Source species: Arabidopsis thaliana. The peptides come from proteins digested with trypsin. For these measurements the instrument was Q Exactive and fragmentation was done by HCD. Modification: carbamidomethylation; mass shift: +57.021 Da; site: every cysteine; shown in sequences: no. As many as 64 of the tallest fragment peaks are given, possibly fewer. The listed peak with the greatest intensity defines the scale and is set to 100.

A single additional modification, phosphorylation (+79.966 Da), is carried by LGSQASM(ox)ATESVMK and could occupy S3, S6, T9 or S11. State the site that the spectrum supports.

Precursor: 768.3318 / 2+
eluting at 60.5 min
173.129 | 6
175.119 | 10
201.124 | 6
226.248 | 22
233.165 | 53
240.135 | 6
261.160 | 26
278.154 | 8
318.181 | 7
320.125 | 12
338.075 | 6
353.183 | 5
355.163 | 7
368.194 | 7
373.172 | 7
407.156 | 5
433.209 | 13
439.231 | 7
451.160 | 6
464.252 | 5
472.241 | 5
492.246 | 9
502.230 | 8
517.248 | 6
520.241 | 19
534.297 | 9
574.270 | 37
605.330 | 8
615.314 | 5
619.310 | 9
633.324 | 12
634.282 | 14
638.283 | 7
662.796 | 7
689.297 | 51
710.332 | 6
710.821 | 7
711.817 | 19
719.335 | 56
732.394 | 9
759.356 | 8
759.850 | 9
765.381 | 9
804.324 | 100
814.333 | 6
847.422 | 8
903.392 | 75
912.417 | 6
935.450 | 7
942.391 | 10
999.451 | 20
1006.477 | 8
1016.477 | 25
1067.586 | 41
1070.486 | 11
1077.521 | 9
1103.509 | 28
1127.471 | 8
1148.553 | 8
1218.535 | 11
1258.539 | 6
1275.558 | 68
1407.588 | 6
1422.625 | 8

The signal assigned to y9 at 999.451 and y10 at 1070.486 is compatible with S3 and not with S6. S3, not T9, is consistent with y7 at 765.381, y9 at 999.451 and y10 at 1070.486. On the basis of y7 at 765.381, y9 at 999.451 and y10 at 1070.486, the site that fits is S3, not S11. Modified at S3: LGS(ph)QASM(ox)ATESVMK.

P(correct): 99%
Ion assignments:
  278.154 y2
  464.252 y4
  765.381 y7
  912.417 y8
  999.451 y9
  1070.486 y10
  935.450 y9-CH4SO
  634.282 y12-H3PO4++
  662.796 y13-H3PO4++
  240.135 b3-H3PO4
  368.194 b4-H3PO4
  439.231 b5-H3PO4
  719.335 prec-H3PO4++